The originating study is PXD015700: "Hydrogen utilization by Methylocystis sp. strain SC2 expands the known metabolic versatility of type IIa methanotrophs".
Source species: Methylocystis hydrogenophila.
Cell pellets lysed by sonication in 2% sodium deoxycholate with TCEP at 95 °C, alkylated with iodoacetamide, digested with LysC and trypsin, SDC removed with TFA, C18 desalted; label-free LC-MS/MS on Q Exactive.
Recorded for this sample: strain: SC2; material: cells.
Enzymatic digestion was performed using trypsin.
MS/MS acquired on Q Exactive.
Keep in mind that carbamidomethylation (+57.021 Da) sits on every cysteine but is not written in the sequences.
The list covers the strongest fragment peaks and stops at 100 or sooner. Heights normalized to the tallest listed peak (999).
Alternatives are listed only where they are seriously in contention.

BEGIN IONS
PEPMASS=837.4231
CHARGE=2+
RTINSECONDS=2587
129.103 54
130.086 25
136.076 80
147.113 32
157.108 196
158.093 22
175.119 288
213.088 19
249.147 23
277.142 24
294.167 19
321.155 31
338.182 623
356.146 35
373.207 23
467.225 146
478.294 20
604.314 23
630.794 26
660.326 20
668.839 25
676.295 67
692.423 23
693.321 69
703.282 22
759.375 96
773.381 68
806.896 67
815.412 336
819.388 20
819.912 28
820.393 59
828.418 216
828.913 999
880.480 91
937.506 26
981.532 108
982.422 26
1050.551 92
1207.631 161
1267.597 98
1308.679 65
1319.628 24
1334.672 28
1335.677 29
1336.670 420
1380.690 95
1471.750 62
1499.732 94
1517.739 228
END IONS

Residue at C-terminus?
R = arginine.

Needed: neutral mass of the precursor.
It is 1672.832 Da, since (m/z − 1.00728) × 2 gives that value.

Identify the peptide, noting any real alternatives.
* RHLATLGMTPEEYR [0.99]

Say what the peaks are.
m/z 136.076: Imm-Y
m/z 157.108: y1-H2O
m/z 158.093: y1-NH3
m/z 175.119: y1
m/z 277.142: b2-NH3
m/z 294.167: b2
m/z 321.155: y2-NH3
m/z 338.182: y2
m/z 356.146: int PEE
m/z 467.225: y3
m/z 478.294: b4
m/z 604.314: b11 2+
m/z 660.326: b12-NH3 2+
m/z 668.839: b12 2+
m/z 676.295: y5-NH3
m/z 692.423: b6
m/z 693.321: y5
m/z 759.375: y13 2+
m/z 828.418: prec-H2O 2+
m/z 828.913: prec-NH3 2+
m/z 880.480: b8
m/z 981.532: b9
m/z 982.422: y8
m/z 1207.631: b11
m/z 1267.597: y11
m/z 1308.679: a12
m/z 1319.628: b12-NH3
m/z 1336.670: b12
m/z 1380.690: y12
m/z 1499.732: b13
m/z 1517.739: y13